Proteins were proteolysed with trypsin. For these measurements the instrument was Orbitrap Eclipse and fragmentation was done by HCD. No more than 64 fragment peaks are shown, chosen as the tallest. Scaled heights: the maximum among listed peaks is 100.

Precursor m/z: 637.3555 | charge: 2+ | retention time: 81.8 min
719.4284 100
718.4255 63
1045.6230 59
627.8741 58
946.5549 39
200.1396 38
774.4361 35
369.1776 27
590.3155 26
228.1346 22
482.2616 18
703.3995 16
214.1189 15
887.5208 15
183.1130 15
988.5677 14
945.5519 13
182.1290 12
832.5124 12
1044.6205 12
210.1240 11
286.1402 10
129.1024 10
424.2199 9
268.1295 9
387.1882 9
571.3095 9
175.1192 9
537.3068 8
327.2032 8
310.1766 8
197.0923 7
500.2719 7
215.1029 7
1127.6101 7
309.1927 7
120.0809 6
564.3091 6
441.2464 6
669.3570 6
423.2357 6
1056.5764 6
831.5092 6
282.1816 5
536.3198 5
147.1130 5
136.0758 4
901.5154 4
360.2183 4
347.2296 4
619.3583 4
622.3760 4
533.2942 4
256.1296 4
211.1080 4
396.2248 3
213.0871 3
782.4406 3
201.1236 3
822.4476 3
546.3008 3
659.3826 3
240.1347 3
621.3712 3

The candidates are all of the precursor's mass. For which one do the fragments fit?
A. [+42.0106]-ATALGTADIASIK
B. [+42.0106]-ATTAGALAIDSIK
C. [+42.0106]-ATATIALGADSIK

Best fit: C
Totals of matched b and y ions: 6 for A, 6 for B and 13 for C.

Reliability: firm, 99%
Peak labels:
774.4361 → y(8)
369.1776 → b(4)-H2O
590.3155 → y(6)
482.2616 → b(5)-H2O
703.3995 → y(7)
887.5208 → y(9)
988.5677 → y(10)
286.1402 → b(3)
129.1024 → y(1)-H2O
268.1295 → b(3)-H2O
387.1882 → b(4)
571.3095 → b(6)
197.0923 → b(2)-H2O
500.2719 → b(5)
215.1029 → b(2)
147.1130 → y(1)
347.2296 → y(3)
533.2942 → y(5)
Probably mixed in: QVVNIPSFIVR, charge 2, m/z 636.38; its peaks: y(1) 175.1192, b(2) 228.1346, b(3) 327.2032, b(4) 441.2464, y(5) 621.3712, y(6) 718.4255, y(7) 831.5092, y(8) 945.5519, y(9) 1044.6205